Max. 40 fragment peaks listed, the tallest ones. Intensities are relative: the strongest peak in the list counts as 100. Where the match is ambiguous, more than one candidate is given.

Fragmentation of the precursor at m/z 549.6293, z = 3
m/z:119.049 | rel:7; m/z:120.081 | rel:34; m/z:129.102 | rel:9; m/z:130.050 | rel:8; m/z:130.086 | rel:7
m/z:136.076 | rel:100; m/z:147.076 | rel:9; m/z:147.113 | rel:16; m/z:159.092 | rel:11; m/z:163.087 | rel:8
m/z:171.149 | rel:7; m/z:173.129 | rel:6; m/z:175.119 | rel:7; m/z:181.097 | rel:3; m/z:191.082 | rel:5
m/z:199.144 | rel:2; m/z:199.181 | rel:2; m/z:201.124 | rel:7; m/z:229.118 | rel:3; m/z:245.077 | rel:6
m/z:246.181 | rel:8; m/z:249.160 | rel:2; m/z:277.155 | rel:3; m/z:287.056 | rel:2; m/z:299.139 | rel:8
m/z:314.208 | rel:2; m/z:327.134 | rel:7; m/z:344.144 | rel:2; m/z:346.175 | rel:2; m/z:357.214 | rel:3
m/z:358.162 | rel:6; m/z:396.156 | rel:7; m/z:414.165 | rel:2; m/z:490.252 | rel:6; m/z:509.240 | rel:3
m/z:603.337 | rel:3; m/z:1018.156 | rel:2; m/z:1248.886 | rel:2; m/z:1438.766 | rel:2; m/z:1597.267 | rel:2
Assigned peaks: 147.11 y_1 +K, 246.18 y_2 +V, 490.25 y_4 +DE, 603.34 y_5 +I, 327.13 b_2 +YY, 414.17 b_3 +S, 129.10 y_1-18, 130.09 y_1-17, 357.21 y_3-18, 396.16 b_3-18, 509.24 b_4-18, 299.14 a_2, 173.13 int. SI-28, 201.12 int. SI, 229.12 int. ID, 245.08 int. DE, 249.16 int. IY-28, 277.16 int. IY, 314.21 int. SII, 344.14 int. DEV, 358.16 int. IDE, 136.08 imm. Y
Ranking:
#1 YYSIIYQLIDEVK (99%)
Chemical formula: C79H119N15O23; Calculated mass: 1645.8603 Da; Precursor mass error: +3.5 ppm; Explained intensity: 65%; Bond coverage: 6 of 12; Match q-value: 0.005; Protein match: Translation initiation factor IF-2 (infB, A0A1Q1KPD1); Protein positions: 781-793; Measured neutral mass: 1645.866 Da

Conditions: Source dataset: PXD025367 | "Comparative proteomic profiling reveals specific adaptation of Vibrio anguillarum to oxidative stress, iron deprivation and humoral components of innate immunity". This sample is of Vibrio anguillarum origin. The digestion used trypsin. Instrument: Q Exactive, HCD.